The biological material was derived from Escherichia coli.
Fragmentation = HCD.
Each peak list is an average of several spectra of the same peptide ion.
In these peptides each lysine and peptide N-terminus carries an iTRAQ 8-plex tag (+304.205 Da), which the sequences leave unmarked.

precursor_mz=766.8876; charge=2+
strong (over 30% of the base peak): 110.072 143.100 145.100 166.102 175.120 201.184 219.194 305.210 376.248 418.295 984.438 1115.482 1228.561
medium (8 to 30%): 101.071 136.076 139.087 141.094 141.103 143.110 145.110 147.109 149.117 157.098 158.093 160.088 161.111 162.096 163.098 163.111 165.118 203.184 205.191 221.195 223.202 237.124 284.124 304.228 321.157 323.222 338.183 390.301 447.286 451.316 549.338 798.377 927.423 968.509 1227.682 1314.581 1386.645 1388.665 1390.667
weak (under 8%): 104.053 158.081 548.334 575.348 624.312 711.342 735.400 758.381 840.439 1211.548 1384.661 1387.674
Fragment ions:
| m/z | ion |
|---|---|
| 175.12 | y(1) +R |
| 338.18 | y(2) +Y |
| 624.31 | y(5) +GQT |
| 711.34 | y(6) +S |
| 798.38 | y(7) +S |
| 927.42 | y(8) +E |
| 984.44 | y(9) +G |
| 1115.48 | y(10) +M |
| 418.30 | b(1) +L |
| 549.34 | b(2) +M |
| 735.40 | b(4) +GE |
| 158.09 | y(1)-NH3 |
| 321.16 | y(2)-NH3 |
| 390.30 | a(1) |
| 758.38 | p-NH3++ |
| 101.07 | Q immonium |
| 104.05 | M immonium |
| 136.08 | Y immonium |
| 305.21 | intact tag |
Assignment: LMGESSGQTYR
Posterior probability: 0.99
Runners-up: none close
Modifications: only the fixed ones; Chemical formula: C57[13C]7H105N18[15N]O22S; Monoisotopic mass: 1531.7607 Da; Intensity explained: 33%; Cleavages seen: 8 of 10; Source protein: Ribonuclease R (rnr, P21499); Protein positions: 691-701; Taxon: Escherichia coli